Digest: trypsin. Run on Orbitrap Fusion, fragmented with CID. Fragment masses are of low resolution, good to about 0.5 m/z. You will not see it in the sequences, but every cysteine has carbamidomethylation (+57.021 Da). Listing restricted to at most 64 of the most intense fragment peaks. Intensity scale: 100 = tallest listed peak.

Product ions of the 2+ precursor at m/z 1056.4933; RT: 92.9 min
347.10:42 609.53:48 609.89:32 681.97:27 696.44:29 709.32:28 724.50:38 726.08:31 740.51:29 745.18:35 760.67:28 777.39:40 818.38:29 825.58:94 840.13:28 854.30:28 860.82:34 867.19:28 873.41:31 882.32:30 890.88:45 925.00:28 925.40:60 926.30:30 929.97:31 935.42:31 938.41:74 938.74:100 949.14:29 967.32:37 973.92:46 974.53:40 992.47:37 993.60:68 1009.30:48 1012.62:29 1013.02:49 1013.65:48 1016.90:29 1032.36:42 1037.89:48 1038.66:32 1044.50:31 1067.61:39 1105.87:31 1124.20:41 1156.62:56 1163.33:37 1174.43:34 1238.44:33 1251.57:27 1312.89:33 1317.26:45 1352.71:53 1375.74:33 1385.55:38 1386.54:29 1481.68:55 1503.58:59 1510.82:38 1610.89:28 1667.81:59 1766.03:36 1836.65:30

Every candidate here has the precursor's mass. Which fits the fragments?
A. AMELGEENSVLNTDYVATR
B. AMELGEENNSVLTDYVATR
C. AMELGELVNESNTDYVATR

B (AMELGEENNSVLTDYVATR). Looking at matched b and y ions, we get 14 for A, 18 for B and 11 for C.

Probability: 0.99
Ion assignments: 938.74 (y8) | 825.58 (y7) | 1503.58 (b14) | 1667.81 (y15) | 1481.68 (y13) | 1352.71 (y12) | 609.53 (y5) | 890.88 (y16^2+) | 347.10 (y3) | 724.50 (y6) | 1174.43 (b11) | 1238.44 (y11) | 1610.89 (y14)